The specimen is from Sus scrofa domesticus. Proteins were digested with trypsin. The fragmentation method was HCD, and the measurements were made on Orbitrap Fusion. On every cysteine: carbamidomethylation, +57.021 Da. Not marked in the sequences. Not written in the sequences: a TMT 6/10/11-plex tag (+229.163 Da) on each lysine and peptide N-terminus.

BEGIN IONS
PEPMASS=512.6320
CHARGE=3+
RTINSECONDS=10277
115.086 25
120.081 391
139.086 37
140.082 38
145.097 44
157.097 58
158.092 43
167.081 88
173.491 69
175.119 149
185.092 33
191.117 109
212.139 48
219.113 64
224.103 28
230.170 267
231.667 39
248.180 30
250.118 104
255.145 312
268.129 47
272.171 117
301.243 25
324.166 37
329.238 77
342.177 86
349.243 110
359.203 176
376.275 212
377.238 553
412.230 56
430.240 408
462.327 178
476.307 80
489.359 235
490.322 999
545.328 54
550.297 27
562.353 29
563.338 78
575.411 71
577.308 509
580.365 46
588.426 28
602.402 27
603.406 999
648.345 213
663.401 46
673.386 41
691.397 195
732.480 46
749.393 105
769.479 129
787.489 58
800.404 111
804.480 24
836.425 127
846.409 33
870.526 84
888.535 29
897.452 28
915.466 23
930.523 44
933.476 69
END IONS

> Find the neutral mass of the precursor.
(m/z − 1.00728) × 3 = 1534.874 Da.

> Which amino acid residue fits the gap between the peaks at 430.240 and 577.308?
The peaks are 147.068 apart, matching phenylalanine (F) with residue mass 147.068.

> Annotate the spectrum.
175.119: y1 +R, 272.171: y2 +P, 359.203: y3 +S, 430.240: y4 +A, 577.308: y5 +F, 648.345: y6 +A, 749.393: y7 +T, 836.425: y8 +S, 933.476: y9 +P, 377.238: b1 +F, 490.322: b2 +I, 603.406: b3 +L, 787.489: b5 +PS, 888.535: b6 +T, 158.092: y1-NH3, 255.145: y2-NH3, 342.177: y3-NH3, 412.230: y4-H2O, 915.466: y9-H2O, 769.479: b5-H2O, 870.526: b6-H2O, 349.243: a1, 462.327: a2, 575.411: a3, 157.097: int(PS-CO), 167.081: int(PS-H2O), 185.092: int(PS), 191.117: int(AF-CO), 219.113: int(AF), 120.081: Imm-F, 230.170: whole tag

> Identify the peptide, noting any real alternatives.
FILPSTAFASPR
ID confidence: very high, 99%